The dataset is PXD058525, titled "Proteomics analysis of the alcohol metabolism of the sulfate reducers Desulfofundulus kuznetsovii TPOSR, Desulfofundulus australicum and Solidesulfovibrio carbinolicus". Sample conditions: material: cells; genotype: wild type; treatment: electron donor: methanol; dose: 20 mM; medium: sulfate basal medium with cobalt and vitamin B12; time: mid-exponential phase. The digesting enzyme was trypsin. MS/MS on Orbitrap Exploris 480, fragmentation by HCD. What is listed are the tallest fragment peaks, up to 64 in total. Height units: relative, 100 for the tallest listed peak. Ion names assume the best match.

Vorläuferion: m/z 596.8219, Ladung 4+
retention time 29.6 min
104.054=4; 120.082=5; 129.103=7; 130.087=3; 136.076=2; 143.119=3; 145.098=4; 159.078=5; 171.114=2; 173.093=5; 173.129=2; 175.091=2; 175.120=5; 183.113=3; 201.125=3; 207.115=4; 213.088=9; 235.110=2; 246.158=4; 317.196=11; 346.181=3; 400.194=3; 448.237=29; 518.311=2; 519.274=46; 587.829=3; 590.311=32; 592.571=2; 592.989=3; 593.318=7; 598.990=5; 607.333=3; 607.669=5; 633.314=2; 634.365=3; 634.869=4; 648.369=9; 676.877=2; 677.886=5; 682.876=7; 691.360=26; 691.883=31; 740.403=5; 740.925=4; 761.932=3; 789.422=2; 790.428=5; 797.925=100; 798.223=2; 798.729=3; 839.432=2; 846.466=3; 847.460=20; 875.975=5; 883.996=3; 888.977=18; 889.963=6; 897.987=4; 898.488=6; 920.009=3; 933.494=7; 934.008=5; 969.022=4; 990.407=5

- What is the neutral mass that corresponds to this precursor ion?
  Mass (neutral) 2383.258 Da, computed as (m/z − 1.00728) × 4.

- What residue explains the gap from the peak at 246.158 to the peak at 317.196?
  The difference is 71.038, which corresponds to alanine (A), residue mass 71.037.

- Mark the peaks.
  175.120  y1
246.158  y2
317.196  y3
448.237  y4
519.274  y5
590.311  y6
691.360  y7
346.181  y7 2+
790.428  y8
400.194  b4
518.311  b10 2+
648.369  b12 2+
691.883  b13 2+
740.403  b14 2+
797.925  b15 2+
847.460  b16 2+
897.987  b17 2+
598.990  b17 3+
933.494  b18 2+
969.022  b19 2+
682.876  b13-H2O 2+
789.422  b15-NH3 2+
888.977  b17-H2O 2+
159.078  a2
592.571  prec-NH3 4+
145.098  int(TA-CO)
173.093  int(TA)
173.129  int(VT-CO)
183.113  int(VT-H2O)
201.125  int(VT)
213.088  int(PD)
104.054  immonium M
136.076  immonium Y
898.488  b17 2+ isotope

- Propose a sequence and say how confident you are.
  #1 DAGRPIVGRLPYSPDVTAAMAAR, probability 0.99

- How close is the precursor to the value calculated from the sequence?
  From the calculated m/z, 596.8180, an error of +6.5 ppm follows.